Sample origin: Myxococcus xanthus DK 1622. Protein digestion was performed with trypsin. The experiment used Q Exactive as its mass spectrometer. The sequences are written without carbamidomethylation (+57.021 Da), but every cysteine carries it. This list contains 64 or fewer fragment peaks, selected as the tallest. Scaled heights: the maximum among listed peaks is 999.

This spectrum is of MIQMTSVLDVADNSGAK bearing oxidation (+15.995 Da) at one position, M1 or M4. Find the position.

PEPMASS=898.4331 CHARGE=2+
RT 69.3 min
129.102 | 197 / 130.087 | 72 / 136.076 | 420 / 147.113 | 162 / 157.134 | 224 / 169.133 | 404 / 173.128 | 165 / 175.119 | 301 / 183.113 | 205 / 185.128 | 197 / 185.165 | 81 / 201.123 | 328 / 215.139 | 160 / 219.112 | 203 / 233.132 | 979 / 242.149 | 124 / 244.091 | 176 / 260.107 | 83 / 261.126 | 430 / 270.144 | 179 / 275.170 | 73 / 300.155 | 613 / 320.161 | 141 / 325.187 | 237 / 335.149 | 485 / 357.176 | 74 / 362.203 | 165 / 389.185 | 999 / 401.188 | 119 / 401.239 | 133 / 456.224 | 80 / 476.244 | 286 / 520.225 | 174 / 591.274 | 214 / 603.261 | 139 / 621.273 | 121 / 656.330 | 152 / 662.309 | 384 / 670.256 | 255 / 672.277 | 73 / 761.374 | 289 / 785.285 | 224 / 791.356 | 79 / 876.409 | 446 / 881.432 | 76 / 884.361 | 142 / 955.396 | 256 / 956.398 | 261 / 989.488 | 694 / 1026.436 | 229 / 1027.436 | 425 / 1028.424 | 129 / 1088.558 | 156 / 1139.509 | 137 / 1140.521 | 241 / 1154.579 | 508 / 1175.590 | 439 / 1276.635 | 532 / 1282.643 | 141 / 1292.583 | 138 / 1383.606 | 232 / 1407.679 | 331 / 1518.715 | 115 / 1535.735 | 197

Localization to M1 is in line with b2 at 261.126, b3 at 389.185 and y14 at 1407.679; localization to M4 is not. The modification is on M1: M[Oxidation]IQMTSVLDVADNSGAK.

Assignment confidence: confident
Peak annotations:
ion	m/z
y1-H2O	129.102
y1-NH3	130.087
y1	147.113
y2-NH3	201.123
a2	233.132
int IQ	242.149
int QM	260.107
b2	261.126
y3	275.170
b3-CH4SO	325.187
y4	362.203
b3	389.185
int TSVL	401.239
b4-CH4SO	456.224
y5	476.244
b4	520.225
y6	591.274
b5-H2O	603.261
b5	621.273
y7	662.309
y8	761.374
y9	876.409
y10	989.488
y11	1088.558
y12	1175.590
y13	1276.635
y14	1407.679
y15-NH3	1518.715
y15	1535.735